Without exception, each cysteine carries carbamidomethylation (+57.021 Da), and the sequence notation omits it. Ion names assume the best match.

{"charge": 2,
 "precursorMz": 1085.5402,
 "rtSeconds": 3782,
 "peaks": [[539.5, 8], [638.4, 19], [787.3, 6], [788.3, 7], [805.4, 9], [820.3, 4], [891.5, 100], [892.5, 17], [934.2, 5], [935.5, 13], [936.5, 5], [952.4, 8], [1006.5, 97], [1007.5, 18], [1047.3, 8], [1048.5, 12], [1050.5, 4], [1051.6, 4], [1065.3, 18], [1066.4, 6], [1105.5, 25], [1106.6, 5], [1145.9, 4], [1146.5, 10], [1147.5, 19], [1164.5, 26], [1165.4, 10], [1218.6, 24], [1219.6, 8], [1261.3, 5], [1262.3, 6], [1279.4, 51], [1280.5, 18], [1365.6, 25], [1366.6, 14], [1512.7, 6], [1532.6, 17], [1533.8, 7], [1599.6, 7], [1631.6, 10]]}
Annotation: 539.5 = y4, 638.4 = y5, 891.5 = y8, 1006.5 = y9, 1105.5 = y10, 1218.6 = y11, 1365.6 = y12, 1512.7 = y13, 1599.6 = y14, 805.4 = b7, 952.4 = b8, 1065.3 = b9, 1164.5 = b10, 1279.4 = b11, 1532.6 = b14, 1631.6 = b15, 787.3 = b7-H2O, 788.3 = b7-NH3, 935.5 = b8-NH3, 1047.3 = b9-H2O, 1048.5 = b9-NH3, 1146.5 = b10-H2O, 1147.5 = b10-NH3, 892.5 = y8 M+1, 936.5 = b8-NH3 M+1, 1007.5 = y9 M+1, 1066.4 = b9 M+1, 1106.6 = y10 M+1, 1165.4 = b10 M+1, 1219.6 = y11 M+1, 1280.5 = b11 M+1, 1366.6 = y12 M+1
Leading candidate: LDDLNSFFIVDPGVVYNDK
How sure: 0.99
Error: +1.3 ppm; Intensity explained: 94%; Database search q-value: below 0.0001; Protein: Crh-like protein (HYQ45_018000, A0A8I3AGQ5); Residues the ladder does not order: L1-N5, P12-V14, Y16-K19

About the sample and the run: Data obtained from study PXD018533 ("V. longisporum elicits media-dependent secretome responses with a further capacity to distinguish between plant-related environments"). The biological material was derived from Verticillium longisporum. Supernatant proteins precipitated with TCA/acetone, separated by 12% SDS-PAGE, lanes cut into ten slices, in-gel trypsin digestion; C18 PepMap nano-LC with LTQ Velos Pro MS/MS; Proteome Discoverer Sequest/Mascot search, spectral counting. Sample details: strain: Vl43; material: culture supernatant (exoproteome); medium: simulated xylem medium; time: 4 days in test medium after 4 days pre-culture. Cleaved with trypsin. The fragmentation method was CID, and the measurements were made on LTQ Orbitrap Velos. Expect fragment mass errors of up to 0.5 m/z.